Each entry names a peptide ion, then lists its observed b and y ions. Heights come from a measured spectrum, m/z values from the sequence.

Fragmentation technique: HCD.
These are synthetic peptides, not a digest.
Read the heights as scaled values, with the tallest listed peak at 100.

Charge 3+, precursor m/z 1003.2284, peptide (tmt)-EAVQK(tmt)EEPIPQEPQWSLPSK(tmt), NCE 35
m/z: 280.684 Int.: 1 <y(3)²⁺>
m/z: 359.213 Int.: 9 <b(1)>
m/z: 376.276 Int.: 15 <y(1)>
m/z: 430.250 Int.: 8 <b(2)>
m/z: 463.308 Int.: 7 <y(2)>
m/z: 507.821 Int.: 5 <b(5)²⁺>
m/z: 529.318 Int.: 8 <b(3)>
m/z: 560.361 Int.: 100 <y(3)>
m/z: 572.342 Int.: 16 <b(6)²⁺>
m/z: 586.337 Int.: 1 <y(8)²⁺>
m/z: 636.864 Int.: 37 <b(7)²⁺>
m/z: 657.377 Int.: 7 <b(4)>
m/z: 673.445 Int.: 17 <y(4)>
m/z: 685.390 Int.: 36 <b(8)²⁺>
m/z: 741.932 Int.: 31 <b(9)²⁺>
m/z: 760.477 Int.: 24 <y(5)>
m/z: 763.414 Int.: 2 <y(11)²⁺>
m/z: 790.458 Int.: 1 <b(10)²⁺>
m/z: 854.488 Int.: 8 <b(11)²⁺>
m/z: 919.009 Int.: 9 <b(12)²⁺>
m/z: 946.556 Int.: 15 <y(6)>
m/z: 1014.635 Int.: 6 <b(5)>
m/z: 1031.565 Int.: 2 <b(14)²⁺>
m/z: 1074.615 Int.: 3 <y(7)>
m/z: 1143.677 Int.: 12 <b(6)>
m/z: 1171.667 Int.: 20 <y(8)>
m/z: 1272.720 Int.: 19 <b(7)>
m/z: 1300.710 Int.: 4 <y(9)>
m/z: 1369.773 Int.: 10 <b(8)>
m/z: 1482.857 Int.: 16 <b(9)>
m/z: 1525.821 Int.: 7 <y(11)>
m/z: 1707.968 Int.: 2 <b(11)>
m/z: 1837.011 Int.: 3 <b(12)>

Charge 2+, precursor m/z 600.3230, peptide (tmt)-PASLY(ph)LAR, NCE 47
m/z: 175.119 Int.: 100 <y(1)>
m/z: 246.156 Int.: 20 <y(2)>
m/z: 359.240 Int.: 8 <y(3)>
m/z: 398.260 Int.: 24 <b(2)>
m/z: 485.292 Int.: 57 <b(3)>
m/z: 598.376 Int.: 54 <b(4)>
m/z: 602.270 Int.: 3 <y(4)>
m/z: 715.354 Int.: 5 <y(5)>
m/z: 802.386 Int.: 9 <y(6)>
m/z: 841.406 Int.: 20 <b(5)>
m/z: 873.423 Int.: 6 <y(7)>

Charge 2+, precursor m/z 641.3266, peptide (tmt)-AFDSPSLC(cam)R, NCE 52
m/z: 175.119 Int.: 66 <y(1)>
m/z: 301.207 Int.: 54 <b(1)>
m/z: 335.150 Int.: 13 <y(2)>
m/z: 360.179 Int.: 2 <y(6)²⁺>
m/z: 448.276 Int.: 20 <b(2)>
m/z: 535.266 Int.: 4 <y(4)>
m/z: 563.303 Int.: 100 <b(3)>
m/z: 632.318 Int.: 20 <y(5)>
m/z: 650.335 Int.: 32 <b(4)>
m/z: 719.350 Int.: 21 <y(6)>
m/z: 747.387 Int.: 3 <b(5)>
m/z: 834.419 Int.: 4 <b(6)>

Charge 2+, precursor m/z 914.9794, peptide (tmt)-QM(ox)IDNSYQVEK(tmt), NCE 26
m/z: 358.229 Int.: 57 <b(1)>
m/z: 376.276 Int.: 94 <y(1)>
m/z: 505.318 Int.: 49 <y(2)>
m/z: 604.387 Int.: 30 <y(3)>
m/z: 618.348 Int.: 22 <b(3)>
m/z: 732.445 Int.: 18 <y(4)>
m/z: 733.375 Int.: 85 <b(4)>
m/z: 847.418 Int.: 17 <b(5)>
m/z: 895.509 Int.: 22 <y(5)>
m/z: 934.450 Int.: 16 <b(6)>
m/z: 982.541 Int.: 24 <y(6)>
m/z: 1096.584 Int.: 100 <y(7)>
m/z: 1211.611 Int.: 31 <y(8)>
m/z: 1225.572 Int.: 14 <b(8)>
m/z: 1324.641 Int.: 32 <b(9)>
m/z: 1453.683 Int.: 27 <b(10)>
m/z: 1471.730 Int.: 21 <y(10)>

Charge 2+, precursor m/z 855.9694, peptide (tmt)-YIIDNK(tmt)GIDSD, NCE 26
m/z: 393.234 Int.: 9 <b(1)>
m/z: 506.318 Int.: 10 <b(2)>
m/z: 603.368 Int.: 9 <b(6)²⁺>
m/z: 619.402 Int.: 7 <b(3)>
m/z: 631.879 Int.: 3 <b(7)²⁺>
m/z: 688.421 Int.: 13 <b(8)²⁺>
m/z: 734.429 Int.: 37 <b(4)>
m/z: 745.935 Int.: 100 <b(9)²⁺>
m/z: 789.451 Int.: 21 <b(10)²⁺>
m/z: 848.472 Int.: 4 <b(5)>
m/z: 863.467 Int.: 3 <y(6)>
m/z: 977.510 Int.: 35 <y(7)>
m/z: 1092.537 Int.: 9 <y(8)>
m/z: 1205.621 Int.: 11 <y(9)>
m/z: 1318.705 Int.: 9 <y(10)>

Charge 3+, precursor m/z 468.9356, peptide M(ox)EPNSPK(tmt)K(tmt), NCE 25
m/z: 277.085 Int.: 13 <b(2)>
m/z: 376.276 Int.: 2 <y(1)>
m/z: 415.797 Int.: 12 <y(3)²⁺>
m/z: 459.313 Int.: 8 <y(4)²⁺>
m/z: 516.334 Int.: 6 <y(5)²⁺>
m/z: 564.861 Int.: 100 <y(6)²⁺>
m/z: 629.382 Int.: 3 <y(7)²⁺>

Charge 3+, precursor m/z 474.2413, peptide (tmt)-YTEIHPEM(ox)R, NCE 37
m/z: 175.119 Int.: 7 <y(1)>
m/z: 274.628 Int.: 6 <y(4)²⁺>
m/z: 322.154 Int.: 5 <y(2)>
m/z: 343.158 Int.: 3 <y(5)²⁺>
m/z: 393.234 Int.: 8 <b(1)>
m/z: 437.237 Int.: 6 <b(5)²⁺>
m/z: 451.197 Int.: 3 <y(3)>
m/z: 494.281 Int.: 13 <b(2)>
m/z: 548.250 Int.: 23 <y(4)>
m/z: 550.285 Int.: 1 <b(7)²⁺>
m/z: 623.324 Int.: 100 <b(3)>
m/z: 685.309 Int.: 2 <y(5)>
m/z: 736.408 Int.: 45 <b(4)>
m/z: 873.467 Int.: 4 <b(5)>

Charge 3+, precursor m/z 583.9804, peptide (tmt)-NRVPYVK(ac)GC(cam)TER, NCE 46
m/z: 175.119 Int.: 100 <y(1)>
m/z: 250.661 Int.: 54 <b(2)²⁺>
m/z: 300.195 Int.: 4 <b(3)²⁺>
m/z: 304.162 Int.: 10 <y(2)>
m/z: 344.213 Int.: 17 <b(1)>
m/z: 348.721 Int.: 7 <b(4)²⁺>
m/z: 405.209 Int.: 9 <y(3)>
m/z: 430.253 Int.: 14 <b(5)²⁺>
m/z: 479.787 Int.: 11 <b(6)²⁺>
m/z: 500.314 Int.: 13 <b(2)>
m/z: 564.840 Int.: 10 <b(7)²⁺>
m/z: 565.240 Int.: 4 <y(4)>
m/z: 593.351 Int.: 6 <b(8)²⁺>
m/z: 622.261 Int.: 29 <y(5)>
m/z: 792.367 Int.: 19 <y(6)>
m/z: 859.499 Int.: 5 <b(5)>
m/z: 891.435 Int.: 6 <y(7)>
m/z: 958.567 Int.: 4 <b(6)>
m/z: 1151.551 Int.: 8 <y(9)>

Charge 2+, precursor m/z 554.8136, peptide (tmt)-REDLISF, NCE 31
m/z: 166.086 Int.: 58 <y(1)>
m/z: 253.118 Int.: 88 <y(2)>
m/z: 372.216 Int.: 100 <b(4)²⁺>
m/z: 386.271 Int.: 7 <b(1)>
m/z: 428.758 Int.: 81 <b(5)²⁺>
m/z: 472.274 Int.: 56 <b(6)²⁺>
m/z: 515.314 Int.: 5 <b(2)>
m/z: 630.341 Int.: 40 <b(3)>
m/z: 743.425 Int.: 53 <b(4)>
m/z: 856.509 Int.: 60 <b(5)>
m/z: 943.541 Int.: 12 <b(6)>

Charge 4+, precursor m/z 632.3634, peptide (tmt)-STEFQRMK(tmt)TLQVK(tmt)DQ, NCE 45
m/z: 147.076 Int.: 20 <y(1)>
m/z: 262.103 Int.: 7 <y(2)>
m/z: 317.202 Int.: 25 <b(1)>
m/z: 418.250 Int.: 32 <b(2)>
m/z: 473.297 Int.: 14 <y(8)³⁺>
m/z: 489.764 Int.: 7 <b(6)²⁺>
m/z: 547.292 Int.: 100 <b(3)>
m/z: 603.675 Int.: 8 <b(11)³⁺>
m/z: 619.361 Int.: 27 <y(3)>
m/z: 636.697 Int.: 4 <b(12)³⁺>
m/z: 660.720 Int.: 3 <y(12)³⁺>
m/z: 694.361 Int.: 26 <b(4)>
m/z: 703.735 Int.: 4 <y(13)³⁺>
m/z: 718.430 Int.: 21 <y(4)>
m/z: 774.963 Int.: 4 <y(9)²⁺>
m/z: 784.437 Int.: 4 <b(9)²⁺>
m/z: 822.419 Int.: 14 <b(5)>
m/z: 840.979 Int.: 9 <b(10)²⁺>
m/z: 846.488 Int.: 8 <y(5)>
m/z: 905.008 Int.: 6 <b(11)²⁺>
m/z: 1109.561 Int.: 7 <b(7)>

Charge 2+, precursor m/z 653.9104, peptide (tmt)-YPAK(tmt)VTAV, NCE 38
m/z: 189.123 Int.: 1 <y(2)>
m/z: 393.234 Int.: 100 <b(1)>
m/z: 457.797 Int.: 6 <y(7)²⁺>
m/z: 459.794 Int.: 28 <b(4)²⁺>
m/z: 490.286 Int.: 3 <b(2)>
m/z: 509.328 Int.: 29 <b(5)²⁺>
m/z: 559.852 Int.: 41 <b(6)²⁺>
m/z: 561.323 Int.: 5 <b(3)>
m/z: 595.371 Int.: 25 <b(7)²⁺>
m/z: 746.497 Int.: 8 <y(5)>
m/z: 817.534 Int.: 5 <y(6)>
m/z: 914.587 Int.: 81 <y(7)>
m/z: 918.581 Int.: 2 <b(4)>